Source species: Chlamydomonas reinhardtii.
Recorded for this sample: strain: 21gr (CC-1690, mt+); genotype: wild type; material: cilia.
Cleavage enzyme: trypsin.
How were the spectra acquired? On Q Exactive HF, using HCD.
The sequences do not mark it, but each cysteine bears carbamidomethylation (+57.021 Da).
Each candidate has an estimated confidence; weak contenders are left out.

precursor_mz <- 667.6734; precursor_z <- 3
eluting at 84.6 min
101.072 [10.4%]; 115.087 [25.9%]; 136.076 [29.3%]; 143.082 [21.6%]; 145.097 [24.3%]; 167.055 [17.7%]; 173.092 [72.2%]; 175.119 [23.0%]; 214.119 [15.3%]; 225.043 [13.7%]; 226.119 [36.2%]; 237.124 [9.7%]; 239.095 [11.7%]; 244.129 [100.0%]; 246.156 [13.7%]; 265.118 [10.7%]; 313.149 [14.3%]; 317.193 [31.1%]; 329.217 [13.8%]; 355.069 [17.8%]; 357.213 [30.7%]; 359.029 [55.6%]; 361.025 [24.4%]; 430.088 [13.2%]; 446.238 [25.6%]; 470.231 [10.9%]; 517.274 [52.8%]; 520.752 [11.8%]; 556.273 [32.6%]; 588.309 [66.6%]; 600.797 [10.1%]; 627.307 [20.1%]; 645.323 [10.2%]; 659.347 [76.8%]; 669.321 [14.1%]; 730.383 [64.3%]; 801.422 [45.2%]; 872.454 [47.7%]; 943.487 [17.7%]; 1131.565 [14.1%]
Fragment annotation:
175.119	y1+
246.156	y2+
317.193	y3+
446.238	y4+
517.274	y5+
588.309	y6+
659.347	y7+
730.383	y8+
801.422	y9+
872.454	y10+
943.487	y11+
1131.565	y13+
173.092	b2+
244.129	b3+
357.213	b4+
645.323	b8+
226.119	b3-H2O+
627.307	b8-H2O+
145.097	a2+
329.217	a4+
115.087	AA-CO internal
143.082	AA internal
214.119	AAA internal
313.149	SPQ internal
556.273	PQSTAA internal
101.072	imm(Q)
Top hit: TAALGSGSPQSTAAAAAAAEAAR
Conf.: 0.99
Mods: none
Elemental formula: C81H137N27O32
Error: +3.0 ppm
Species: Chlamydomonas reinhardtii